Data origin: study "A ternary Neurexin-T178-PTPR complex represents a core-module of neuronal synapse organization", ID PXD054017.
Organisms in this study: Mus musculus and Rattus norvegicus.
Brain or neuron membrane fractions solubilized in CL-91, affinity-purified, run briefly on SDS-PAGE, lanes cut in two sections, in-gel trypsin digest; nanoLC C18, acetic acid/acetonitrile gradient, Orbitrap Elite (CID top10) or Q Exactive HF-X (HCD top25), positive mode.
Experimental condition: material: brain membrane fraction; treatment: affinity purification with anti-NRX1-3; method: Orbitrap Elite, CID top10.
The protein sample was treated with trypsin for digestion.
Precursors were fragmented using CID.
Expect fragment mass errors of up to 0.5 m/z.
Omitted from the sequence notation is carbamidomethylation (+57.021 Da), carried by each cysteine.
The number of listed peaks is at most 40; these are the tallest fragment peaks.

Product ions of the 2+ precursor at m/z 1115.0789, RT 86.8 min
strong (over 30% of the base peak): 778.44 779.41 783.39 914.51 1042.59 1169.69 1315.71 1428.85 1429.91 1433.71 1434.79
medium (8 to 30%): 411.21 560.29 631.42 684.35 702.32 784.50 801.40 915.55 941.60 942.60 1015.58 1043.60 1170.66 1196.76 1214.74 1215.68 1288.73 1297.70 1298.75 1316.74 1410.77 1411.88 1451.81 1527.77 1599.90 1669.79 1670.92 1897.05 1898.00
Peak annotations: 560.29: y4 | 631.42: y5 | 778.44: y6 | 941.60: y7 | 1042.59: y8 | 1214.74: y10 | 1315.71: y11 | 1428.85: y12 | 1527.77: y13 | 702.32: b7 | 801.40: b8 | 914.51: b9 | 1015.58: b10 | 1288.73: b13 | 1451.81: b14 | 1669.79: b16 | 1297.70: y11-18 | 1410.77: y12-18 | 411.21: b4-18 | 684.35: b7-18 | 783.39: b8-18 | 1169.69: b12-18 | 1433.71: b14-18 | 1897.05: b18 or y17-17 | 779.41: y6 iso1 | 784.50: b8-18 iso1 | 915.55: b9 iso1 | 942.60: y7 iso1 | 1043.60: y8 iso1 | 1170.66: b12-18 iso1 | 1215.68: y10 iso1 | 1298.75: y11-18 iso1 | 1316.74: y11 iso1 | 1429.91: y12 iso1 | 1434.79: b14-18 iso1 | 1670.92: b16 iso1
Leading candidate: (fo)-VSTIDGTVITTATYFANLWK
How sure: 0.55
Next best: VS(fo)TIDGTVITTATYFANLWK (prob. 0.20); VST(fo)IDGTVITTATYFANLWK (prob. 0.10)
Same sequence; the site is what is uncertain.